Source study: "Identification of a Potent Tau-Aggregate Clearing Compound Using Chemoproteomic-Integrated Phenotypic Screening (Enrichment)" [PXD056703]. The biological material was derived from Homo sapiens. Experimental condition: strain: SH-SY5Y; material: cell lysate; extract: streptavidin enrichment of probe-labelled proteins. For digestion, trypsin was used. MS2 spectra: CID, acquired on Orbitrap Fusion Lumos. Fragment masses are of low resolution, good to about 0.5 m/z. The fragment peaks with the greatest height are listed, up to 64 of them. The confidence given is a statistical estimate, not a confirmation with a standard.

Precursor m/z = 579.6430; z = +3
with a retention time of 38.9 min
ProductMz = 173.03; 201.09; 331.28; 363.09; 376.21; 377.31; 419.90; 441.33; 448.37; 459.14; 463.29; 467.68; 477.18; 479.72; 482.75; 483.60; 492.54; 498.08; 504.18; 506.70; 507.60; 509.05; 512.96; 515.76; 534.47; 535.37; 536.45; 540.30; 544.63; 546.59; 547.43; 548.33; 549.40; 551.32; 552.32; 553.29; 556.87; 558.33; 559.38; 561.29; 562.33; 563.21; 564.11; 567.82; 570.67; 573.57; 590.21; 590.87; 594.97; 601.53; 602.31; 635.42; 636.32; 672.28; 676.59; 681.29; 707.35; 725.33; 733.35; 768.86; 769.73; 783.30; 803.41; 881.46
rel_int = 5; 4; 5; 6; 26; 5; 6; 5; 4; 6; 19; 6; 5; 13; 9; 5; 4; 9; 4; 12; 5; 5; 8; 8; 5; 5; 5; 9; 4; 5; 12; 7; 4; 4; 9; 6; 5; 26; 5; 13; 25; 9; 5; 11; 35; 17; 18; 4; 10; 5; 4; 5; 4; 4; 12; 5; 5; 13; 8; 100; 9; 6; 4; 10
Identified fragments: y1 (376.21), y2 (463.29), y4 (725.33), y5^2+ (419.90), y6^2+ (477.18), y8^2+ (590.21), y9^2+ (768.86), b2 (201.09), b3 (558.33), b7^2+ (506.70), b10^2+ (681.29), y3-NH3 (561.29), y4-H2O (707.35), b3-H2O (540.30), b6-H2O (881.46), a2 (173.03), prec-H2O^3+ (573.57), y1 iso1 (377.31), b3 iso1 (559.38)
Proposed sequence: EAK(+229.16)PEDLM(+15.99)DSK(+229.16) (prob. 99%)
Modified residues: a TMT 6/10/11-plex tag on K3, oxidation on M8 and a TMT 6/10/11-plex tag on K11
Elemental formula: C68[13C]8H127N15[15N]2O26S
Theoretical neutral mass: 1735.9068 Da
Mass error: +0.2 ppm
Intensity explained: 48%
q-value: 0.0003
Species: Homo sapiens
Observed mass: 1735.907 Da
Residues the ladder does not order: E1-A2, P4-E5, M8-D9